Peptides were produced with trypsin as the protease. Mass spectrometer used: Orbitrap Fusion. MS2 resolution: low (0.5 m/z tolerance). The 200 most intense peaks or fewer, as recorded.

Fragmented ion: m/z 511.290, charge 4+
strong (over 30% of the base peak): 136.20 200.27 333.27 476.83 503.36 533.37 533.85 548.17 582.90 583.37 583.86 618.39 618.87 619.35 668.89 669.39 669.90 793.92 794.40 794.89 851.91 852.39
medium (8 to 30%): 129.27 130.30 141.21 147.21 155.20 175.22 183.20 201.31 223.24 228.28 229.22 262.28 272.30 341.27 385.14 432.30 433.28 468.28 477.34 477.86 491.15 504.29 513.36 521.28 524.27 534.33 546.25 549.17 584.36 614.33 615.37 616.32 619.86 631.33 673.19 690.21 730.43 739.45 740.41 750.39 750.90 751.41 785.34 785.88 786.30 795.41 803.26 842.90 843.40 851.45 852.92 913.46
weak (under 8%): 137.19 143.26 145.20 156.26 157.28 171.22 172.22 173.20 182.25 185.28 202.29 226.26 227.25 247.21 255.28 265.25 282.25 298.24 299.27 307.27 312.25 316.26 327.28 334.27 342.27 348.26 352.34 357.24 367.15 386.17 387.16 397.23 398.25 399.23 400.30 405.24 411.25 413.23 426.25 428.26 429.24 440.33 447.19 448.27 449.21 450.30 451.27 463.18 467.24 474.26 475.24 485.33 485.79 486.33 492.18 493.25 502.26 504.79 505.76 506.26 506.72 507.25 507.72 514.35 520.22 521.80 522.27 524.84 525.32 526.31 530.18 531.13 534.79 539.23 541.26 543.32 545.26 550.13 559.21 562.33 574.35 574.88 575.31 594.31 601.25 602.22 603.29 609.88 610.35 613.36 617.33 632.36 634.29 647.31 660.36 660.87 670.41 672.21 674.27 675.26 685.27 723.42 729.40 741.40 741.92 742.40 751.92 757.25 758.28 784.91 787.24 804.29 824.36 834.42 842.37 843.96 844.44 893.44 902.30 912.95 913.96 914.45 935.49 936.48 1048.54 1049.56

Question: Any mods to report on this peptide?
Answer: No, none to report.

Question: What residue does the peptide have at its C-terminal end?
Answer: Arginine, symbol R.

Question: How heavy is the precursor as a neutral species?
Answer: 2041.131 Da, obtained as 4 × (m/z − 1.00728).

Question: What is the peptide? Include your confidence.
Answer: NILDSYTAVIGRPELKPR
Est. probability: 99%

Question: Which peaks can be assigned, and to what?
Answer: 175.22 [y1 +R]; 272.30 [y2 +P]; 400.30 [y3 +K]; 513.36 [y4 +L]; 739.45 [y6 +PE]; 476.83 [y8++ +GR]; 533.37 [y9++ +I]; 582.90 [y10++ +V]; 618.87 [y11++ +A]; 669.39 [y12++ +T]; 750.90 [y13++ +Y]; 794.40 [y14++ +S]; 851.91 [y15++ +D]; 228.28 [b2 +NI]; 341.27 [b3 +L]; 543.32 [b5 +DS]; 200.27 [a2]; 136.20 [imm Y]; 514.35 [y4 isotope]; 740.41 [y6 isotope]

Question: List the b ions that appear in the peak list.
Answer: b2, b3 and b5.